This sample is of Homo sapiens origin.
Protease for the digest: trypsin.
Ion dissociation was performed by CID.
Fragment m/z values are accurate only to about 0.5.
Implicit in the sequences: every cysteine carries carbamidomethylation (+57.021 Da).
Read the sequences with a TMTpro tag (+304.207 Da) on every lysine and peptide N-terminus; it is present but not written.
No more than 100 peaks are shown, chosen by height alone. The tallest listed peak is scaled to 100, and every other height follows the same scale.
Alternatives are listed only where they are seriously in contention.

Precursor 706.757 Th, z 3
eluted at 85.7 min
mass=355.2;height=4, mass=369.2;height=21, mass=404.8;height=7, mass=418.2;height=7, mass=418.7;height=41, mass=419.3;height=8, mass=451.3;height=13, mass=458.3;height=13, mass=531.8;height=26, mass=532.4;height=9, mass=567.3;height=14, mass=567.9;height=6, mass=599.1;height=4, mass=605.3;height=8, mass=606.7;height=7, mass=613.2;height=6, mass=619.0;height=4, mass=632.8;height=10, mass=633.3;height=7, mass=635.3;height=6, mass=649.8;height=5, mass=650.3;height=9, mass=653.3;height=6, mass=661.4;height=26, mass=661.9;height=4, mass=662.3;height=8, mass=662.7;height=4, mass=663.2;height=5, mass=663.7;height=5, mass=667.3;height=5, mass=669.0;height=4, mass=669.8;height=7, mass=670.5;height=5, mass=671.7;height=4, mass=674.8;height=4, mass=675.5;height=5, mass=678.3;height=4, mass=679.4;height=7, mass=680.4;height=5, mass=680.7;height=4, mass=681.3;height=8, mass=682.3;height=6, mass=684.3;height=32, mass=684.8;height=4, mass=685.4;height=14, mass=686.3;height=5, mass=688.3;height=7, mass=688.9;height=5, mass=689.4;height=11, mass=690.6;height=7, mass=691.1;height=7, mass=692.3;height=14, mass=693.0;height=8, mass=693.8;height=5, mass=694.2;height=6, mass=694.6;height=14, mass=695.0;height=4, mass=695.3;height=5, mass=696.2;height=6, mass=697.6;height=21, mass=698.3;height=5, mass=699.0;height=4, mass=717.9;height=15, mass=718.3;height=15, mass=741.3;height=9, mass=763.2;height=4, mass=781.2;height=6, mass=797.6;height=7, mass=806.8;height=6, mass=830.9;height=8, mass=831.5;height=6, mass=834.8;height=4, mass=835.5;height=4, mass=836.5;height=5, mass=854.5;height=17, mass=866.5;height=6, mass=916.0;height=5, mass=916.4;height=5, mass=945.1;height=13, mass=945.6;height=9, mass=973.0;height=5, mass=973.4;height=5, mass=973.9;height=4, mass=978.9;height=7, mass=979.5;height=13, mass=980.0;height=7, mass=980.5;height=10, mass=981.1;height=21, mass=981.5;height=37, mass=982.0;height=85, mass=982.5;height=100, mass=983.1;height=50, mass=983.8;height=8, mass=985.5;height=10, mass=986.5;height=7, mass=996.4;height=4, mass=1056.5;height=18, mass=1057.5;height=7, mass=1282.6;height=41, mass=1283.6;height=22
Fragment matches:
mz,ion
458.3,y(4)
684.3,y(6) +PE
854.5,y(8) +GL
985.5,y(9) +M
1056.5,y(10) +A
1282.6,y(12) +PE
836.5,b(2) +KV
418.7,b(2) 2+
531.8,b(4) 2+ +PE
567.3,b(5) 2+ +A
661.4,b(7) 2+ +MG
718.3,b(8) 2+ +L
830.9,b(10) 2+ +PE
866.5,b(11) 2+ +A
916.0,b(12) 2+ +V
667.3,y(6)-NH3
369.2,y(3)-H2O or b(1) 2+
632.8,b(6) 2+ or y(12)-H2O 2+
986.5,y(9) isotope
1057.5,y(10) isotope
1283.6,y(12) isotope
Peptide: KVPEAMGLPEAVLR (confidence 99%)
Modified residues: only the fixed ones; Bonds covered: 9 of 13; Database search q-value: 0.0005; Protein: Inositol 1,4,5-trisphosphate receptor-interacting protein (ITPRIP, Q8IWB1); Residues: 483-496; Residues whose order the peaks leave open: K1-V2, P3-E4, P9-E10, L13-R14